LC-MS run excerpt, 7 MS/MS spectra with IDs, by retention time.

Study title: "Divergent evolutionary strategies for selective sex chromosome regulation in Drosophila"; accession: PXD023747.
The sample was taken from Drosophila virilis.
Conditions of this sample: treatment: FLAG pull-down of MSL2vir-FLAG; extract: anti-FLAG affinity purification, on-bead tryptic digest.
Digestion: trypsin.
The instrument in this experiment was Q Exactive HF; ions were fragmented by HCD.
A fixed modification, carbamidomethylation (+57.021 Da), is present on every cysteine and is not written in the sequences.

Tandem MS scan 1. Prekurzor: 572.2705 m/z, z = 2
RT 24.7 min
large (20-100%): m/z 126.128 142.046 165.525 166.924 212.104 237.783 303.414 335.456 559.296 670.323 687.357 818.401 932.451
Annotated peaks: 559.296 (y4), 687.357 (y5), 818.401 (y6), 932.451 (y7), 212.104 (b3), 670.323 (y5-NH3)
Ranked matches:
  GGPNMQQQQR | good

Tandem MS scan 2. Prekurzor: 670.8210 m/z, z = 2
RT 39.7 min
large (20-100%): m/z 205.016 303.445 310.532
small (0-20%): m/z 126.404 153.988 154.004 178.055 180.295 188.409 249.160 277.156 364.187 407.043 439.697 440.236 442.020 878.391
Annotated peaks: 440.236 (y3), 878.391 (y7), 439.697 (y7(2+)), 277.156 (b2), 364.187 (b3), 249.160 (a2)
Ranked matches:
  YISVHADDHQR | good

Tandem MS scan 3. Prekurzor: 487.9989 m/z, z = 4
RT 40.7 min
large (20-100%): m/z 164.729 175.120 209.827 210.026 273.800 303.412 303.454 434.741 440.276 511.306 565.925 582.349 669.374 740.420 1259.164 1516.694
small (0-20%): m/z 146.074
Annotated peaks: 175.120 (y1), 440.276 (y3), 511.306 (y4), 582.349 (y5), 669.374 (y6), 740.420 (y7), 434.741 (y9(2+))
Ranked matches:
  KLDHQQAMEGAASAAHKR | good

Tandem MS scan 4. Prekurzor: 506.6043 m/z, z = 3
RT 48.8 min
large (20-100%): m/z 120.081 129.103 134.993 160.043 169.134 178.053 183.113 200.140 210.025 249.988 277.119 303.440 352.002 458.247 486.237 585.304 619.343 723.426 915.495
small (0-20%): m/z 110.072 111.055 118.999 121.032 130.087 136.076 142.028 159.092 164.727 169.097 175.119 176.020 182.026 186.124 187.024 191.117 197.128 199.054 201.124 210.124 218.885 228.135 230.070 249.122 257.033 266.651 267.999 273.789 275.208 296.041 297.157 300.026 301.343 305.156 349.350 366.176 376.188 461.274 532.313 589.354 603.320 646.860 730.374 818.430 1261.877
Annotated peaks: 275.208 (y2), 461.274 (y4), 532.313 (y5), 619.343 (y6), 818.430 (y8), 915.495 (y9), 458.247 (y9(2+)), 228.135 (b2), 603.320 (b5), 129.103 (y1-H2O), 130.087 (y1-NH3), 730.374 (y7-NH3), 210.124 (b2-H2O), 486.237 (b4-H2O), 585.304 (b5-H2O), 200.140 (a2), 297.157 (internal-PAQ), 376.188 (internal-VFE), 120.081 (imm(F))
Ranked matches:
  QVFEVPAQSAADKK | firm

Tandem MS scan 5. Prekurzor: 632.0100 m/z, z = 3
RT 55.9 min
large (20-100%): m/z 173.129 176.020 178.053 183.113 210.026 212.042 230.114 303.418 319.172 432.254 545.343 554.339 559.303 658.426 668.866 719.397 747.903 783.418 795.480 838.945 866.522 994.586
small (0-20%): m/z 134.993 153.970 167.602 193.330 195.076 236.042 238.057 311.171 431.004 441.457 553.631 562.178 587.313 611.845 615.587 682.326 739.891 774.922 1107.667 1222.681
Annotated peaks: 319.172 (y3), 432.254 (y4), 545.343 (y5), 658.426 (y6), 795.480 (y7), 866.522 (y8), 994.586 (y9), 1107.667 (y10), 554.339 (y10(2+)), 1222.681 (y11), 611.845 (y11(2+)), 668.866 (y12(2+)), 719.397 (y13(2+)), 747.903 (y14(2+)), 783.418 (y15(2+)), 774.922 (y15-NH3(2+)), 838.945 (y16-NH3(2+)), 183.113 (b2-H2O), 311.171 (b3-H2O), 173.129 (a2), 230.114 (internal-TQ)
Ranked matches:
  VTQAGTNDLQAHILLGSR | firm

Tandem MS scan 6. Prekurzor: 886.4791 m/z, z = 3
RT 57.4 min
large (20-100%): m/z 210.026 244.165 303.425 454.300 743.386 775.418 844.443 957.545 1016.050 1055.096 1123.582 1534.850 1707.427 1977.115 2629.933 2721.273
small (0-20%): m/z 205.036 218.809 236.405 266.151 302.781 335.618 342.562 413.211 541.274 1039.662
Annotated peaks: 244.165 (y2), 454.300 (y4), 743.386 (y7), 844.443 (y8), 1534.850 (y15), 413.211 (b4), 541.274 (b5), 1123.582 (b10), 266.151 (internal-PPA)
Ranked matches:
  ALNNQPVEKEPPANVVITSSDPLPK | good

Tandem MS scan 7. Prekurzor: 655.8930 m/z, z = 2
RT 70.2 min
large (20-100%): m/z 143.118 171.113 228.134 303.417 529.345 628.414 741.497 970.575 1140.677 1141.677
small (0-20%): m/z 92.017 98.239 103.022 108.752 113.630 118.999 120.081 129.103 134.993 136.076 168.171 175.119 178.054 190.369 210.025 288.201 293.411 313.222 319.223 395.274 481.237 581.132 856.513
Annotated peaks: 175.119 (y1), 288.201 (y2), 529.345 (y4), 628.414 (y5), 741.497 (y6), 970.575 (y8), 1140.677 (y10), 171.113 (b2), 228.134 (b3), 143.118 (a2), 1141.677 (y10 isotope)
Ranked matches:
  AVGLNDLVQILR | firm